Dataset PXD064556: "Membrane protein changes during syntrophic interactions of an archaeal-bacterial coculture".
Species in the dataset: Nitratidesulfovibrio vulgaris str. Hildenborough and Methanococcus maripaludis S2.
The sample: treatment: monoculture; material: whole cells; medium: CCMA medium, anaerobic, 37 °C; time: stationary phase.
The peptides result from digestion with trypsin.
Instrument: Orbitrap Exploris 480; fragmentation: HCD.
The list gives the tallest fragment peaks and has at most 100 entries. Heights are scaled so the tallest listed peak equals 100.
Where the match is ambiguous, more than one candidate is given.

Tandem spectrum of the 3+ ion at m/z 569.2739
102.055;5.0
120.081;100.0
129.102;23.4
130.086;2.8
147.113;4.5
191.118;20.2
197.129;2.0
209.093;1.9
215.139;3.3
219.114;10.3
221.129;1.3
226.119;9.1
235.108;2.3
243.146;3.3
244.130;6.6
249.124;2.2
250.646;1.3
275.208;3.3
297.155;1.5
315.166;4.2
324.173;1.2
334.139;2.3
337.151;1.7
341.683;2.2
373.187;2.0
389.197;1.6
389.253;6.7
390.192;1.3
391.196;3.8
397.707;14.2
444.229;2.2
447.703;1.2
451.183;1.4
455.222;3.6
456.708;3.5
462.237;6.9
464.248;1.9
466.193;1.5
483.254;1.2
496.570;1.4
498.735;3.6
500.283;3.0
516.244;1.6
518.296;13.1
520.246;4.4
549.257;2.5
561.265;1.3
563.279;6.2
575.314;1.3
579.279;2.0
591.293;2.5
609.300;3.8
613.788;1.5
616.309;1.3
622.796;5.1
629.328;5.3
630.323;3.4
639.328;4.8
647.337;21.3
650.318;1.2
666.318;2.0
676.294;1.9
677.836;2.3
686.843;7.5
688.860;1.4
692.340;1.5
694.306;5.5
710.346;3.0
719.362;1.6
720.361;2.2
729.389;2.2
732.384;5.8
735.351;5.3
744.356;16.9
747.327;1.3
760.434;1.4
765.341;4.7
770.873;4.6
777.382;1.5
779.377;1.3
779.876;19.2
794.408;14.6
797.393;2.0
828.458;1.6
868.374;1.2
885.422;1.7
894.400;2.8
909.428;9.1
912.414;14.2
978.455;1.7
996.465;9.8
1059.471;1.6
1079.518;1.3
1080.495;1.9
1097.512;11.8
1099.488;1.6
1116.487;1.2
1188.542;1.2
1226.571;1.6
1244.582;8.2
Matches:
#1 FADKFTSDFEENKK (0.99)
Formula: C77H112N18O26 | Precursor mass error: +0.2 ppm | Intensity explained: 83% | Bonds covered: 13 of 13 | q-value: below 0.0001 | From protein: Small ribosomal subunit protein eS17 (rps17e, Q6LZP7) | Observed mass: 1704.800 Da | Order not shown by the fragments: none
Fragment ions: {"147.113": "y1", "275.208": "y2", "389.253": "y3", "518.296": "y4", "647.337": "y5", "324.173": "y5++", "794.408": "y6", "397.707": "y6++", "909.428": "y7", "455.222": "y7++", "996.465": "y8", "498.735": "y8++", "1097.512": "y9", "549.257": "y9++", "1244.582": "y10", "622.796": "y10++", "686.843": "y11++", "744.356": "y12++", "496.570": "y12+++", "779.876": "y13++", "219.114": "b2", "334.139": "b3", "462.237": "b4", "609.300": "b5", "710.346": "b6", "797.393": "b7", "912.414": "b8", "456.708": "b8++", "1059.471": "b9", "129.102": "y1-H2O", "130.086": "y1-NH3", "500.283": "y4-H2O", "250.646": "y4-H2O++", "629.328": "y5-H2O", "315.166": "y5-H2O++", "777.382": "y6-NH3", "389.197": "y6-NH3++", "978.455": "y8-H2O", "1080.495": "y9-NH3", "1226.571": "y10-H2O", "613.788": "y10-H2O++", "677.836": "y11-H2O++", "735.351": "y12-H2O++", "770.873": "y13-H2O++", "444.229": "b4-H2O", "591.293": "b5-H2O", "692.340": "b6-H2O", "779.377": "b7-H2O", "390.192": "b7-H2O++", "894.400": "b8-H2O", "447.703": "b8-H2O++", "191.118": "a2", "563.279": "prec-H2O+++", "221.129": "internal FT-CO", "243.146": "internal NK", "244.130": "internal DK", "249.124": "internal FT", "391.196": "internal DKF", "451.183": "internal FTSD", "102.055": "E immonium", "120.081": "F immonium"}